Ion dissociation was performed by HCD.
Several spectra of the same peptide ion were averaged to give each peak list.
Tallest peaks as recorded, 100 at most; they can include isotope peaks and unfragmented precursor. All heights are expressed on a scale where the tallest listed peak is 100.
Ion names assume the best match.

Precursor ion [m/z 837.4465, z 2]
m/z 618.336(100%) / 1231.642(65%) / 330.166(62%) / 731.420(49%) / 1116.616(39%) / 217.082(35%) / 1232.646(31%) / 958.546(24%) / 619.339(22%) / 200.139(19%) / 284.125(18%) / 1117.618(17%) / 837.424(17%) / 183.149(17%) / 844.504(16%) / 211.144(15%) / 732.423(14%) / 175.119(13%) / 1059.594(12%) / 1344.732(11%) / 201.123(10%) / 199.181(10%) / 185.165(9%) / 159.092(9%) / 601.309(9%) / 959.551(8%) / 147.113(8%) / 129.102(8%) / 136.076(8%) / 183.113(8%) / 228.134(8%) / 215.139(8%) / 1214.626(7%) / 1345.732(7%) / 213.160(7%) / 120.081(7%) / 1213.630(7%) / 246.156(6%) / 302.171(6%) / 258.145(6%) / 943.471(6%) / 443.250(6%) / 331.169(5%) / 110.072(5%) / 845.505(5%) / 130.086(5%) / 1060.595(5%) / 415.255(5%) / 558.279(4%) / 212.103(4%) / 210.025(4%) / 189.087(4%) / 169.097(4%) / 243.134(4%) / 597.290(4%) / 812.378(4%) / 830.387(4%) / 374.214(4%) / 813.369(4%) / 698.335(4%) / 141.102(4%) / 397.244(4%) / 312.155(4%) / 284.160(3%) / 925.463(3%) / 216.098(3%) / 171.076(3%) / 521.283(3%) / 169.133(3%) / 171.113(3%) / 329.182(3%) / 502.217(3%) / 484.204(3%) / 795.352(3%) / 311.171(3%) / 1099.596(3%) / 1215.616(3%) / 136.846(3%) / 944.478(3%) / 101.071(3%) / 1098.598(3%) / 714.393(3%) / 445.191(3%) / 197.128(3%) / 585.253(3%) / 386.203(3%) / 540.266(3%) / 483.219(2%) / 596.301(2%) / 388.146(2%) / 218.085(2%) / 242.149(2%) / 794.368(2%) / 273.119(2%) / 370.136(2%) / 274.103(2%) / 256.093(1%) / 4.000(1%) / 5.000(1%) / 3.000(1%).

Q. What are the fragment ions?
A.
| m/z | ion |
|---|---|
| 175.119 | y1 |
| 246.156 | y2 |
| 374.214 | y3 |
| 521.283 | y4 |
| 618.336 | y5 |
| 731.420 | y6 |
| 844.504 | y7 |
| 958.546 | y8 |
| 1059.594 | y9 |
| 1116.616 | y10 |
| 1231.642 | y11 |
| 1344.732 | y12 |
| 217.082 | b2 |
| 330.166 | b3 |
| 443.250 | b4 |
| 558.279 | b5 |
| 830.387 | b8 |
| 943.471 | b9 |
| 601.309 | y5-NH3 |
| 714.393 | y6-NH3 |
| 1098.598 | y10-H2O |
| 1099.596 | y10-NH3 |
| 1213.630 | y11-H2O |
| 1214.626 | y11-NH3 |
| 312.155 | b3-H2O |
| 540.266 | b5-H2O |
| 597.290 | b6-H2O |
| 698.335 | b7-H2O |
| 812.378 | b8-H2O |
| 813.369 | b8-NH3 |
| 925.463 | b9-H2O |
| 189.087 | a2 |
| 302.171 | a3 |
| 415.255 | a4 |
| 183.149 | int LP-CO |
| 200.139 | int NI-CO |
| 211.144 | int LP |
| 216.098 | int TN |
| 228.134 | int NI |
| 256.093 | int DGT-H2O |
| 273.119 | int GTN |
| 274.103 | int DGT |
| 311.171 | int TNI-H2O |
| 329.182 | int TNI |
| 386.203 | int GTNI |
| 388.146 | int DGTN |
| 101.071 | immonium Q |
| 120.081 | immonium F |
| 218.085 | b2 13C |
| 331.169 | b3 13C |
| 619.339 | y5 13C |
| 732.423 | y6 13C |
| 845.505 | y7 13C |
| 944.478 | b9 13C |
| 959.551 | y8 13C |
| 1060.595 | y9 13C |
| 1117.618 | y10 13C |
| 1215.616 | y11-NH3 13C |
| 1232.646 | y11 13C |
| 1345.732 | y12 13C |

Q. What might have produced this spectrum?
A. TDLIDGTNILPFQAR
How sure: 99%

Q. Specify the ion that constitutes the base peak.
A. m/z: 618.336 | Ion: y5 | Description: the last 5 residues (PFQAR), charge 1+